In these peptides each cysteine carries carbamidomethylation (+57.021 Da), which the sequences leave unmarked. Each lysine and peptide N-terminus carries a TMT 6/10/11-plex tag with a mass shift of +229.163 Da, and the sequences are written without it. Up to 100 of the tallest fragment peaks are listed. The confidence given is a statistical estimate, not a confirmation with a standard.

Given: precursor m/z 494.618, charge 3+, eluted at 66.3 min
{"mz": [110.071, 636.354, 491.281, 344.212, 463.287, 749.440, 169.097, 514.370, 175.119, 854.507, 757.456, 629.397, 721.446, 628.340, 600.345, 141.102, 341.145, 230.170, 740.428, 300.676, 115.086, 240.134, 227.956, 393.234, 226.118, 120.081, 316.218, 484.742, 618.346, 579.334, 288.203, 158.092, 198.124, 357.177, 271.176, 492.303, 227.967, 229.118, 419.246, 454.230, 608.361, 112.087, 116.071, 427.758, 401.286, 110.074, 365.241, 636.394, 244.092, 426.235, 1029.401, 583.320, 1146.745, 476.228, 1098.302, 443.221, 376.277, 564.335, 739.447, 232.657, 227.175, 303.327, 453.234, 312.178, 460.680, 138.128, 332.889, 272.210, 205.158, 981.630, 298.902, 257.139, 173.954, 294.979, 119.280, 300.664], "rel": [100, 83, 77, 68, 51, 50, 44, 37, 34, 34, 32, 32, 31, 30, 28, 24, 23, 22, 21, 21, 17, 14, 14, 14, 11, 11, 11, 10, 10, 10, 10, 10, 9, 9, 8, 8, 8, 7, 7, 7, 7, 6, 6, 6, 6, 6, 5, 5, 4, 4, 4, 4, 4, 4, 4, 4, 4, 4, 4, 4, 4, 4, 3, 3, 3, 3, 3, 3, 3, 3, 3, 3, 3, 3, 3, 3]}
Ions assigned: y1 175.119, y2 288.203, y3 401.286, y4 514.370, y5 629.397, y6 757.456, y7 854.507, y7²⁺ 427.758, b1 344.212, b2 491.281, b3 628.340, b6²⁺ 484.742, y1-NH3 158.092, y2-NH3 271.176, y6-H2O 739.447, y6-NH3 740.428, y7-NH3²⁺ 419.246, b6-NH3²⁺ 476.228, a1 316.218, a2 463.287, a3 600.345, internal-PQ-CO 198.124, internal-PQ 226.118, internal-LI 227.175, internal-DL 229.118, internal-QD 244.092, internal-PQD 341.145, internal-QDL 357.177, internal-PQDL 454.230, imm H 110.071, imm R-NH3 112.087, imm F 120.081, whole tag 230.170
Call: NFHPQDLILR
Assignment confidence: confident, 99%
Modifications: only the fixed ones | Formula: C65[13C]4H109N18[15N]O17 | Calculated monoisotopic mass: 1480.8353 Da | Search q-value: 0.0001

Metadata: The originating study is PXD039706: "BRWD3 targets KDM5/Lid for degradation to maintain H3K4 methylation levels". Species: Drosophila melanogaster. Sample details: material: embryos; time: 18-24 h after egg laying; extract: anti-HA immunoprecipitation; mixed conditions: BRWD3-HA IP and Oregon-R control IP, 3 replicates each. Protease for the digest: trypsin. MS/MS on Orbitrap Fusion, fragmentation by HCD.